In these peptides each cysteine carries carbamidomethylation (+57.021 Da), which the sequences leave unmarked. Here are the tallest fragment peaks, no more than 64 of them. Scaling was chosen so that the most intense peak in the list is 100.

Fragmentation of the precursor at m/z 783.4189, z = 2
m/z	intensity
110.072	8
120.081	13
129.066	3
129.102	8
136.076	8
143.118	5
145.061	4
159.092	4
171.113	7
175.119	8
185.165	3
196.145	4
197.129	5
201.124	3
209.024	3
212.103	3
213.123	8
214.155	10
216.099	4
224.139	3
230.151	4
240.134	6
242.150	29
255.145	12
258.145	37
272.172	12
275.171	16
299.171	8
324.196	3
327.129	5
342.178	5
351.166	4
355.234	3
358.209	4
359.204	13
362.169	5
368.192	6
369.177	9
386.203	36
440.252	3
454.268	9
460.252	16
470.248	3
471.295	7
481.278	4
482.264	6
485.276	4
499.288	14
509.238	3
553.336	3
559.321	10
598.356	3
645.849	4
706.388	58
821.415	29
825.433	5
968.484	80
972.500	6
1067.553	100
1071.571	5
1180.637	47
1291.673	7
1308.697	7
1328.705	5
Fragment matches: 120.081 = Imm-F, 143.118 = internal GL-CO, 145.061 = b2, 171.113 = internal GL, 175.119 = y1, 201.124 = internal VT, 214.155 = internal LQ-CO, 230.151 = a3, 240.134 = b3-H2O, 242.150 = internal LQ, 255.145 = y2-NH3, 258.145 = b3, 272.172 = y2, 299.171 = internal GLQ, 342.178 = y3-NH3, 355.234 = internal LQI, 358.209 = a4, 359.204 = y3, 362.169 = internal VFD, 368.192 = b4-H2O, 369.177 = b4-NH3, 386.203 = b4, 460.252 = y4, 471.295 = a5, 481.278 = b5-H2O, 482.264 = b5-NH3, 499.288 = b5, 509.238 = internal VFDF, 559.321 = y5, 598.356 = b6, 645.849 = y11-H2O²⁺, 706.388 = y6, 821.415 = y7, 968.484 = y8, 1067.553 = y9, 1180.637 = y10, 1291.673 = y11-NH3, 1308.697 = y11
Peptide: SGLQIVFDFVTSPR [high]
Modifications: none | Calculated monoisotopic mass: 1564.8249 Da | Share of listed intensity explained: 83% | Cleavages seen: 12 of 13 | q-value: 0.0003 | Measured neutral mass: 1564.823 Da | Residues the ladder does not order: S1-G2

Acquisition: The analysed material came from Trichuris suis. The protease here was trypsin. Analysis was carried out on Q Exactive.